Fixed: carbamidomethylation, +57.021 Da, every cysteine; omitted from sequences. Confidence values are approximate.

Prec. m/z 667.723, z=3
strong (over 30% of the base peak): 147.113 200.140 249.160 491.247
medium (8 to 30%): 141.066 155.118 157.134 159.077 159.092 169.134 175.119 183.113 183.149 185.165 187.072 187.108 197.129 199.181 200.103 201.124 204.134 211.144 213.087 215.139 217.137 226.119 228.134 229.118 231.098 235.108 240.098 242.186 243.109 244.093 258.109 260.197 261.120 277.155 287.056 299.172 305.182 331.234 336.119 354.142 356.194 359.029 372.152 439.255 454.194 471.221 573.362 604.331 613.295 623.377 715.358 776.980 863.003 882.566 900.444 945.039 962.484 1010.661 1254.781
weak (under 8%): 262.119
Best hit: IYGDAQVMLKPLVEIALK
Est. probability: 99%
Mods: none
Calculated monoisotopic mass: 2000.1380 Da
Intensity explained: 39%
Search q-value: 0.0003
Precursor neutral mass: 2000.147 Da
Order not shown by the fragments: I1-Y2, G3-D4, A5-V7, M8-L9, P11-V13, E14-I15
Annotation: y1 147.113 | y2-H2O 242.186 | int. GDA 244.093 | a2 249.160 | y2 260.197 | b2 277.155 | int. AQV 299.172 | y3 331.234 | int. YGD 336.119 | int. GDAQ 372.152 | int. PLVE 439.255 | y5 573.362 | int. PLVEIA 623.377 | y14(2+) 776.980 | y16(2+) 863.003 | y8 882.566 | y9 1010.661 | y11 1254.781
Probable co-eluting peptide: NLQQEISDLTEQIGETGK, 3+, precursor 668.34. Ions: y2 204.134 | b2 228.134 | y3 305.182 | b3 356.194 | y5 491.247 | y6 604.331 | b5 613.295 | y9 962.484

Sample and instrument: Proteolysis: trypsin. Note that the data were acquired on Q Exactive with HCD fragmentation.